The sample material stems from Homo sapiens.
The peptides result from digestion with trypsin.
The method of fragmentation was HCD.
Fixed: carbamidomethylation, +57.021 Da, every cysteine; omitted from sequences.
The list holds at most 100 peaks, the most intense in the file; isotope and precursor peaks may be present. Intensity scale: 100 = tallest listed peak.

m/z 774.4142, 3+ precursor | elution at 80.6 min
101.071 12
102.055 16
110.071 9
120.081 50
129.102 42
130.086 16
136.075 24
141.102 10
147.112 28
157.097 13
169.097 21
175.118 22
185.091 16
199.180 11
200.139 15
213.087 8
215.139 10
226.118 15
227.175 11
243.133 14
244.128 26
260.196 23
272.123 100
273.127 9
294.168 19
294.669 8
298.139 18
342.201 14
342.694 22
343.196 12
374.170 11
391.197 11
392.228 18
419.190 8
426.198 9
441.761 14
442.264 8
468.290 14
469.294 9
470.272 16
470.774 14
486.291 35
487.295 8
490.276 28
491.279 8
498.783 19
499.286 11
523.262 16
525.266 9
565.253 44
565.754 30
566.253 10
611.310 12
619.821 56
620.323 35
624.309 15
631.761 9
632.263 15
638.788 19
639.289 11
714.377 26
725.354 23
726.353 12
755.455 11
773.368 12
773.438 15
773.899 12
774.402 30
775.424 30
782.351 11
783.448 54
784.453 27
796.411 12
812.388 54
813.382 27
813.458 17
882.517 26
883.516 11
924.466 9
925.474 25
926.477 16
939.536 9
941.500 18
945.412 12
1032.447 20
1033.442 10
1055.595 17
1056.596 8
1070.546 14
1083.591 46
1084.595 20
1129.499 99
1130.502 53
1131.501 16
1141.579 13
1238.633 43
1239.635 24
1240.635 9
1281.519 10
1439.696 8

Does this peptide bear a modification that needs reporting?
None.

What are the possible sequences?
1. GRYLPPVVGGSPAEQVNNPELK | 0.99

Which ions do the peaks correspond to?
Imm-Q (101.071), Imm-E (102.055), y1-H2O (129.102), y1-NH3 (130.086), Imm-Y (136.075), y1 (147.112), y2 (260.196), b5^2+ (294.168), b5^2+ iso1 (294.669), int. PAE (298.139), b6^2+ (342.694), b6^2+ iso1 (343.196), b7^2+ (392.228), int. PAEQ (426.198), b8^2+ (441.761), b8^2+ iso1 (442.264), b9^2+ (470.272), b9^2+ iso1 (470.774), y4 (486.291), y4 iso1 (487.295), b4 (490.276), b4 iso1 (491.279), b10^2+ (498.783), b10^2+ iso1 (499.286), int. PAEQV (525.266), y11-NH3^2+ (611.310), y11^2+ (619.821), y11^2+ iso1 (620.323), y6 (714.377), a7 (755.455), b7 (783.448), b7 iso1 (784.453), y7-NH3 (796.411), b8 (882.517), b8 iso1 (883.516), b9 (939.536), y8 (941.500), a11 (1055.595), a11 iso1 (1056.596), y9 (1070.546), b11 (1083.591), b11 iso1 (1084.595), y10 (1141.579), y11 (1238.633), y11 iso1 (1239.635), y11 iso2 (1240.635), y14 (1439.696)

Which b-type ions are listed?
b4, b5, b6, b7, b8, b9, b10 and b11.

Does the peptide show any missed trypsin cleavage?
The count is 1, after R2.

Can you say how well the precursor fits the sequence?
Expected m/z 774.4131; deviation +1.4 ppm.

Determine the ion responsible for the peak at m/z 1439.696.
It is y14 at m/z 1439.696: the last 14 residues (GGSPAEQVNNPELK), charge 1+.